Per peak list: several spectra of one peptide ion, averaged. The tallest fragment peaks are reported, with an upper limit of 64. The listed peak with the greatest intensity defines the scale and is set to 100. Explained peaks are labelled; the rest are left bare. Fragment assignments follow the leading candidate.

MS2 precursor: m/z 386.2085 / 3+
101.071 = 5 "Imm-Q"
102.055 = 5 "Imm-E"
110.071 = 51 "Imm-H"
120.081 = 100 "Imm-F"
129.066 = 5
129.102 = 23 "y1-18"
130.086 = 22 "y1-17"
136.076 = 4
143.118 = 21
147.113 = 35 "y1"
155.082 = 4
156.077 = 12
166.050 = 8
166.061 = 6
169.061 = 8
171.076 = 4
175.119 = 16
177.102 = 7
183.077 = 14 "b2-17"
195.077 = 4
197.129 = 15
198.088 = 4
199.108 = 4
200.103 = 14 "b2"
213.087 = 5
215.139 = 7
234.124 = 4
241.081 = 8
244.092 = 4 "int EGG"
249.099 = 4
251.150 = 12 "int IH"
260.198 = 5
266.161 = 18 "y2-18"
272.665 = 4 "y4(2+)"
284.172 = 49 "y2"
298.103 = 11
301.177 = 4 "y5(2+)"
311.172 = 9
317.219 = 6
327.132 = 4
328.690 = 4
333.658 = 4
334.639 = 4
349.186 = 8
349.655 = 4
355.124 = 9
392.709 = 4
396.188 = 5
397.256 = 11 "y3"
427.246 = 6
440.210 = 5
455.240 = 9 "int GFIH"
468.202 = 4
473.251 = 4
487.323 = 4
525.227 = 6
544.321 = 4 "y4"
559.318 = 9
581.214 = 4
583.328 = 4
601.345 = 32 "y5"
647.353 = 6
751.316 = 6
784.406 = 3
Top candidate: AQEGGIGFIHK
Conf.: confident
Modified residues: none
Monoisotopic mass: 1155.6037 Da
Bond coverage: 6 of 10
Protein: Inosine-5'-monophosphate dehydrogenase (guaB, P0ADG7)
Organism: Escherichia coli

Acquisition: organism=Escherichia coli. Method used for fragmentation: HCD.